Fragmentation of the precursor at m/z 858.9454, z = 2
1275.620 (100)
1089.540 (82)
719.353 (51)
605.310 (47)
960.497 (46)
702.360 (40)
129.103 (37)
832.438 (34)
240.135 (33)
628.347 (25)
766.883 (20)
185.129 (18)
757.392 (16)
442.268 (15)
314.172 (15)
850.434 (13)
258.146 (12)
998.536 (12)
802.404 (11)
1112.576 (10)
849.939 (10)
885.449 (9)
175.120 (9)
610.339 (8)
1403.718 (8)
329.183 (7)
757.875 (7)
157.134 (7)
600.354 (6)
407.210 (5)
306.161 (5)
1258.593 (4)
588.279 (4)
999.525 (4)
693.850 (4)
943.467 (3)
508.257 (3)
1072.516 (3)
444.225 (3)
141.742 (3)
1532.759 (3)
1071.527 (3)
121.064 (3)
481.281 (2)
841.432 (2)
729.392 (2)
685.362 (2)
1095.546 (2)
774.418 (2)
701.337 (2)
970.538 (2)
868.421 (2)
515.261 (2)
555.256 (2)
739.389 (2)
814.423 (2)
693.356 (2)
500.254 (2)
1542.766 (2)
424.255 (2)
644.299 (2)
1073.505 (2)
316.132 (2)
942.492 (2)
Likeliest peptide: LAEKWEQINPTTMR [0.99]
Mods: none
Monoisotopic mass: 1715.8665 Da
Cleavages seen: 13 of 13
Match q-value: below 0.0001
Neutral mass: 1715.876 Da
Annotated peaks:
1275.620 (100) y10
1089.540 (82) y9
719.353 (51) y6
605.310 (47) y5
960.497 (46) y8
702.360 (40) y11++
129.103 (37) n/a
832.438 (34) y7
240.135 (33) internal EK-H2O
628.347 (25) b5
766.883 (20) y12++
185.129 (18) b2
757.392 (16) b6
442.268 (15) b4
314.172 (15) b3
850.434 (13) prec-NH3++
258.146 (12) internal EK
998.536 (12) b8
802.404 (11) y13++
1112.576 (10) b9
849.939 (10) prec-H2O++
885.449 (9) b7
175.120 (9) y1
610.339 (8) b5-H2O
1403.718 (8) y11
329.183 (7) internal AEK
757.875 (7) y12-H2O++
157.134 (7) a2
600.354 (6) a5
407.210 (5) y3
306.161 (5) y2
1258.593 (4) y10-NH3
588.279 (4) y5-NH3
999.525 (4) n/a
693.850 (4) y11-NH3++
943.467 (3) y8-NH3
508.257 (3) y4
1072.516 (3) y9-NH3
444.225 (3) internal EKW
141.742 (3) n/a
1532.759 (3) y12
1071.527 (3) y9-H2O
121.064 (3) n/a
481.281 (2) n/a
841.432 (2) n/a
729.392 (2) a6
685.362 (2) n/a
1095.546 (2) b9-NH3
774.418 (2) n/a
701.337 (2) y6-H2O
970.538 (2) a8
868.421 (2) b7-NH3
515.261 (2) internal AEKW
555.256 (2) n/a
739.389 (2) n/a
814.423 (2) y7-H2O
693.356 (2) y11-H2O++
500.254 (2) n/a
1542.766 (2) b13
424.255 (2) b4-H2O
644.299 (2) n/a
1073.505 (2) n/a
316.132 (2) internal WE
942.492 (2) y8-H2O

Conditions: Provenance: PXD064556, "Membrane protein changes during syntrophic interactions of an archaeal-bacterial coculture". Species listed for the study: Nitratidesulfovibrio vulgaris str. Hildenborough and Methanococcus maripaludis S2. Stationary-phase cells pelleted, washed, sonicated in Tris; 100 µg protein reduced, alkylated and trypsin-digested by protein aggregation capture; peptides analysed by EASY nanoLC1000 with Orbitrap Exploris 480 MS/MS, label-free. Conditions of this sample: material: whole cells; medium: CCMA medium, anaerobic, 37 °C; time: stationary phase. The proteins had been digested by trypsin. The instrument was Orbitrap Exploris 480, and the fragmentation method was HCD.